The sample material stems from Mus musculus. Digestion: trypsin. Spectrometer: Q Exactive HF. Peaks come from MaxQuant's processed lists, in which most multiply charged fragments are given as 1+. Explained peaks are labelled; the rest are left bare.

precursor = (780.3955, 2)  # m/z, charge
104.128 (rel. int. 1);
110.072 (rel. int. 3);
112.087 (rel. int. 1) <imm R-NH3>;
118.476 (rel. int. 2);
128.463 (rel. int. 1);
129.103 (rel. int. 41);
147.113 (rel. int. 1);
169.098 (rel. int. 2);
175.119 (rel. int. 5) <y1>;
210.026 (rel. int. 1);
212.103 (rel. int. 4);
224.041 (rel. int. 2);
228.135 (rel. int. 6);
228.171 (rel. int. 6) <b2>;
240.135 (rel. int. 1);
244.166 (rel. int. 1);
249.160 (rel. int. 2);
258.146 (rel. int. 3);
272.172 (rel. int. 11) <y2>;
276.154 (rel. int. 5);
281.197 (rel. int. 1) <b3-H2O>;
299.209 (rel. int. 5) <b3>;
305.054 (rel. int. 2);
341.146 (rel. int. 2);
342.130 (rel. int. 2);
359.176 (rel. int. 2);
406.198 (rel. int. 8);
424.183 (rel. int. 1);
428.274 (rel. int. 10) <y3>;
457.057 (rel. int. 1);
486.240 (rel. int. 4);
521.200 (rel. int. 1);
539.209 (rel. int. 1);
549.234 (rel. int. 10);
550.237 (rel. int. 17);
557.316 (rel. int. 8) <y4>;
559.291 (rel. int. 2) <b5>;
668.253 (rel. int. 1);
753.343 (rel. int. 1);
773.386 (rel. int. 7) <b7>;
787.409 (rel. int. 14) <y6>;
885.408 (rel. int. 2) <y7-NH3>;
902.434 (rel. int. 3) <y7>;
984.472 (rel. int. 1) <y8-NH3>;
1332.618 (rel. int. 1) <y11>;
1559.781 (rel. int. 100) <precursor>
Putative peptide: VKAMEVDTEERPR (0.99)
Modified residues: none | Bond coverage: 9 of 12 | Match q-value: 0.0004 | Taxon: Mus musculus | Precursor neutral mass: 1558.776 Da | Stretches of unproven order: V1-K2, M4-E5, T8-E9